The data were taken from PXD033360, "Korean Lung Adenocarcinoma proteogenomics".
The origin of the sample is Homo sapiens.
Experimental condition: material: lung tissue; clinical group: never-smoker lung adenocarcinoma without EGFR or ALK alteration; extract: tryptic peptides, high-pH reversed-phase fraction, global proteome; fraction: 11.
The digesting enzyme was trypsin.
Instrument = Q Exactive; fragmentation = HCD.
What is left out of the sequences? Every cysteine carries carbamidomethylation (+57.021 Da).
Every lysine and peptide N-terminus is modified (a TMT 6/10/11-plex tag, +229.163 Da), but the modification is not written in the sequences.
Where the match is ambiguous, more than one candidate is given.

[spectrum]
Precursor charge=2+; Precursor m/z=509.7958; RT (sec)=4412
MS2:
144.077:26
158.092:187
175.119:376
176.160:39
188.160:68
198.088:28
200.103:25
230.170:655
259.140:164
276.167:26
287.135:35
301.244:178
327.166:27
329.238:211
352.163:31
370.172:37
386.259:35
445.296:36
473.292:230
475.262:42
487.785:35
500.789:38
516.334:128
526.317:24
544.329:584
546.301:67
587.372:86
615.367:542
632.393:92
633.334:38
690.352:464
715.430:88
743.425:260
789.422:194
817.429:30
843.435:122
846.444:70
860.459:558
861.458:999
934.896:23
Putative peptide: VGSAAQTR, 99%
Mods: only the fixed ones | Elemental formula: C39[13C]4H76N13[15N]O14 | Share of listed intensity explained: 65% | Protein: ATP synthase F(1) complex subunit alpha, mitochondrial (ATP5F1A, P25705) | Protein positions: 417-424 | Stretches of unproven order: none
Peak assignments: [(175.119, "y1+ +R"), (276.167, "y2+ +T"), (475.262, "y4+ +AQ"), (546.301, "y5+ +A"), (633.334, "y6+ +S"), (690.352, "y7+ +G"), (329.238, "b1+ +V"), (386.259, "b2+ +G"), (473.292, "b3+ +S"), (544.329, "b4+ +A"), (615.367, "b5+ +A"), (743.425, "b6+ +Q"), (158.092, "y1-NH3+"), (259.140, "y2-NH3+"), (526.317, "b4-H2O+"), (301.244, "a1+"), (445.296, "a3+"), (516.334, "a4+"), (587.372, "a5+"), (715.430, "a6+"), (500.789, "prec-H2O++"), (200.103, "int(AQ)"), (287.135, "int(GSAA)"), (230.170, "tag ion")]